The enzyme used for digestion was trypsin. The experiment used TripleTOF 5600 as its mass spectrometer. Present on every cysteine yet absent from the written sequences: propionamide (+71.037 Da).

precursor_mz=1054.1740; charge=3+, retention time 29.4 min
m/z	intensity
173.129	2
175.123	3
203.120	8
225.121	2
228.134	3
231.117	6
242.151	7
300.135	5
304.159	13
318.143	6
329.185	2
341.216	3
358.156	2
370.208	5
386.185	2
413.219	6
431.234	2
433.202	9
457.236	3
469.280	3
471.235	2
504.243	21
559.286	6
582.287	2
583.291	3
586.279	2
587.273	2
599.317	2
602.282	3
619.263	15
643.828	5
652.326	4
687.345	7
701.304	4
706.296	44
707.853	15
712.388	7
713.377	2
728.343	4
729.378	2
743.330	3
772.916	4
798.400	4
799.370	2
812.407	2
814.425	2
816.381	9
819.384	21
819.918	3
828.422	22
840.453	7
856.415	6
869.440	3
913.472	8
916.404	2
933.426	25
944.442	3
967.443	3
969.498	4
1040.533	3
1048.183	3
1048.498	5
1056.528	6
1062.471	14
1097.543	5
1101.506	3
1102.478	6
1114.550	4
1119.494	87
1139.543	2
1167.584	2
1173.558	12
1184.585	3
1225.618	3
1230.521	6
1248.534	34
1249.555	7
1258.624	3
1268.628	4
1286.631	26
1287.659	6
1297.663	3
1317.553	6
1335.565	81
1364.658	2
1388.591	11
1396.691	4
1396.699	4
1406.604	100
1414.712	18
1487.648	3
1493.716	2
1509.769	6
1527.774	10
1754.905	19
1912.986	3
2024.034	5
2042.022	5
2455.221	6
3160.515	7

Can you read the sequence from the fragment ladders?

The precursor ion (m/z 1054.1740, charge 3+) has a neutral mass of 3159.500 Da.

y ladder, starting at 19.018 for water plus a proton, read from the C-terminus:
y2 304.159: +285.141 = a gap that fits E + R, or V + W (order open)
y3 433.202: +129.043 = E
y4 504.243: +71.041 = A
y5 619.263: +115.020 = D
y6 706.296: +87.033 = S
y7 819.384: +113.088 = L/I
y8 933.426: +114.042 = N
y9 1062.471: +129.045 = E
y10 1119.494: +57.023 = G
y11 1248.534: +129.040 = E
y12 1335.565: +87.031 = S
y13 1406.604: +71.039 = A
From: last y ion; to: whole peptide (MH+); difference: 1753.90 = unidentified residues

From a start of one proton (1.007), the b ions read from the N-terminal end:
b2 231.117: +230.110 = a gap that fits E + T, or M + V (order open)
b3 318.143: +87.026 = S
b4 431.234: +113.091 = L/I
b5 559.286: +128.052 = Q
b6 687.345: +128.059 = Q
b7 816.381: +129.036 = E
b? 1173.558: +357.177 = unidentified residues
b? 1286.631: +113.073 = L/I
b? 1527.774: +241.143 = a gap that fits L/I + Q (order open)
b? 1754.905: +227.131 = a gap that fits A + R, or L/I + N, or Q + V (order open)
b? 1912.986: +158.081 = a gap that fits A + S, or G + T (order open)
b? 2042.022: +129.036 = E
b? 2455.221: +413.199 = unidentified residues

Partial sequence: {230.110}SLQQE{357.177}L{241.143}{227.131}ASEGENLSDAE{285.141}. I and L are not distinguished.

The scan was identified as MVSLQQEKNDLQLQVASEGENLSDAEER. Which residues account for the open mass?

230.110 Da is MV, whose residues add up to 230.109.
357.177 Da is KND, whose residues add up to 357.165.
241.143 Da is QL, whose residues add up to 241.143.
227.131 Da is QV, whose residues add up to 227.127.
285.141 Da is ER, whose residues add up to 285.144.
Whole peptide: calculated 3159.499 Da, measured 3159.500.

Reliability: very high
Peak labels:
a_2 203.12
int(QV) 228.13
b_2 231.12
int(LQ) 242.15
b_3-H2O 300.14
y_2 304.16
b_3 318.14
int(LQV) 341.22
int(LQQ) 370.21
b_4-H2O 413.22
b_4 431.23
y_3 433.20
int(QLQV) 469.28
y_4 504.24
b_5 559.29
b_10++ 587.27
y_5 619.26
b_11++ 643.83
b_6 687.35
y_6 706.30
b_12++ 707.85
b_7-NH3 799.37
b_7 816.38
y_7 819.38
b_14-NH3++ 819.92
b_14++ 828.42
b_15-NH3++ 869.44
b_16++ 913.47
y_8-NH3 916.40
y_8 933.43
b_9-H2O 1040.53
p-H2O+++ 1048.18
p-NH3+++ 1048.50
y_9 1062.47
y_10-NH3 1102.48
b_20++ 1114.55
y_10 1119.49
b_10 1173.56
y_11-H2O 1230.52
y_11 1248.53
b_11-H2O 1268.63
b_11 1286.63
y_12-H2O 1317.55
y_12 1335.57
b_25++ 1364.66
y_13-H2O 1388.59
b_12-H2O 1396.69
y_13 1406.60
b_12 1414.71
y_14-H2O 1487.65
b_27++ 1493.72
b_13-H2O 1509.77
b_13 1527.77
b_15 1754.91
b_17 1912.99
b_18-H2O 2024.03
b_18 2042.02
b_22 2455.22
p 3160.52